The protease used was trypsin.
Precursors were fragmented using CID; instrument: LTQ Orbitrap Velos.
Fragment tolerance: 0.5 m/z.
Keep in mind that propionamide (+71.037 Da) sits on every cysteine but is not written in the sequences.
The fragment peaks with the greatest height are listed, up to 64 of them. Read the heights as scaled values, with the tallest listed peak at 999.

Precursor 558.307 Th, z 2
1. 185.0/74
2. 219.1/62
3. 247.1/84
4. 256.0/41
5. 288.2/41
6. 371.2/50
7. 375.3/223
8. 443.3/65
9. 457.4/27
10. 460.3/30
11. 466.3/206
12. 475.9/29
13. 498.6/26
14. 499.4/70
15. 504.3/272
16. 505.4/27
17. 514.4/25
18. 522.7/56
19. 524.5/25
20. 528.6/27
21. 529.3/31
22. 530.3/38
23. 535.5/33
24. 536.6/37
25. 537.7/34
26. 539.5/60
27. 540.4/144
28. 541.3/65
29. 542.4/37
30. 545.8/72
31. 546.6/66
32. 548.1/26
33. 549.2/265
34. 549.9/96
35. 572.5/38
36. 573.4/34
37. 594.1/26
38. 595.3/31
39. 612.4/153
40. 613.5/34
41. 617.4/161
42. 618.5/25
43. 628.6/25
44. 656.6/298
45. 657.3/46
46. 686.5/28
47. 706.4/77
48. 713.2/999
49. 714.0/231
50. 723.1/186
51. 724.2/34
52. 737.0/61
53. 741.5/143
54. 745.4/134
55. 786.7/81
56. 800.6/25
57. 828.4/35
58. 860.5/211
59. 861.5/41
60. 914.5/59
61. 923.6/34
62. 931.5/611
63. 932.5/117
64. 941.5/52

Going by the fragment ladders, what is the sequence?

The precursor has m/z 558.307 and charge 2+, which gives a neutral mass of 1114.599 Da.

The y ladder begins at 19.018 (water plus a proton) and is read from the C-terminus:
y2 288.2: +269.2 = perhaps L/I + R (order unknown)
y3 375.3: +87.1 = S
y4 504.3: +129.0 = E
y5 617.4: +113.1 = L/I
y6 745.4: +128.0 = K/Q
y7 860.5: +115.1 = D
y8 931.5: +71.0 = A
Delta (MH+ - last y): 184.1 = perhaps A + L/I, or P + S (order unknown)

b-ion series, N-terminus onward, starting at 1.007 (a proton):
b ion 371.2: +370.2 = an unassigned stretch
b ion 499.4: +128.2 = K/Q
b ion 612.4: +113.0 = L/I
b ion 741.5: +129.1 = E
b ion 828.4: +86.9 = S
b ion 941.5: +113.1 = L/I
Gap between the last b ion and the whole peptide (MH+, less water): 156.1 = R

The steps fix {184.1}AD(K/Q)LESLR, where a mass stands for residues that they leave open. I and L are not distinguished.

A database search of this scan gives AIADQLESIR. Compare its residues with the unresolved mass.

Gap 184.1 -> AI (184.121)
The whole peptide comes to 1114.598 Da, against 1114.599 measured.

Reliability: firm, 99%
Assignments: 288.2 -> y2; 375.3 -> y3; 504.3 -> y4; 617.4 -> y5; 745.4 -> y6; 860.5 -> y7; 931.5 -> y8; 466.3 -> y8++; 371.2 -> b4; 499.4 -> b5; 612.4 -> b6; 741.5 -> b7; 828.4 -> b8; 941.5 -> b9; 914.5 -> y8-NH3; 595.3 -> b6-NH3; 923.6 -> b9-H2O; 549.2 -> prec-H2O++; 505.4 -> y4 iso1; 613.5 -> b6 iso1; 618.5 -> y5 iso1; 861.5 -> y7 iso1; 932.5 -> y8 iso1